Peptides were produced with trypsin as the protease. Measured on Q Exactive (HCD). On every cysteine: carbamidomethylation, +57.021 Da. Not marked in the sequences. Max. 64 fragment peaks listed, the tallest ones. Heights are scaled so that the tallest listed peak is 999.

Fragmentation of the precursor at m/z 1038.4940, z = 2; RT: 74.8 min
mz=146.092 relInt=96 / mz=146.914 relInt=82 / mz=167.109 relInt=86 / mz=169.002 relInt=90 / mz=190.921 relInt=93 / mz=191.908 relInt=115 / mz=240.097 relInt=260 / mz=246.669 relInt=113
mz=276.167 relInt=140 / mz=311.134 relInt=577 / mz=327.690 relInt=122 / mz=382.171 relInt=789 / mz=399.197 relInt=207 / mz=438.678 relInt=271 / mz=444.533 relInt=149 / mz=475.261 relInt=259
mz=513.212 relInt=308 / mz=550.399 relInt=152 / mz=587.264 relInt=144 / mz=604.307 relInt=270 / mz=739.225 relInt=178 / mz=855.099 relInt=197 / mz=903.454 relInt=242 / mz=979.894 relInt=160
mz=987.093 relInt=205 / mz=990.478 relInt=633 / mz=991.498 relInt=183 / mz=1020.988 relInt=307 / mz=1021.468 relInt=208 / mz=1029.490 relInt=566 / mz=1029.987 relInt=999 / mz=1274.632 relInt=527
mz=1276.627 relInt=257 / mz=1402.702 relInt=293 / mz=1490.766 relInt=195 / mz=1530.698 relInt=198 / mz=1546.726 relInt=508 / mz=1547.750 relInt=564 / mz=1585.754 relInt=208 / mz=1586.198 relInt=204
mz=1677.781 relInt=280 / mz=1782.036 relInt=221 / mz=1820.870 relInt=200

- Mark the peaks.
  276.17 -> y2 +TR, 475.26 -> y4 +QA, 604.31 -> y5 +E, 903.45 -> y8 +AEV, 990.48 -> y9 +S, 1274.63 -> y12 +GNL, 1402.70 -> y13 +Q, 1546.73 -> y15 +GS, 1677.78 -> y16 +M, 399.20 -> b4, 587.26 -> b6 +MG, 240.10 -> b2-NH3, 311.13 -> b3-NH3, 382.17 -> b4-NH3, 513.21 -> b5-NH3, 1029.49 -> precursor-H2O^2, 1029.99 -> precursor-NH3^2

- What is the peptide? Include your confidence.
  QQAAMGSQGNLSAEVEQATR
Reliability: high, 99%

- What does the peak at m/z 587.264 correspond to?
  Ion: b6. m/z: 587.264. Corresponds to the first 6 residues (QQAAMG), charge 1+.

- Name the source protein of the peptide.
  V-type proton ATPase subunit G 2 (Atp6v1g2, Q9WTT4), residues 59 to 78.

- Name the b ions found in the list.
  b4 and b6.

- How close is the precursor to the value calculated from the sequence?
  m/z calculated: 1038.4924. Resulting error: +1.6 ppm.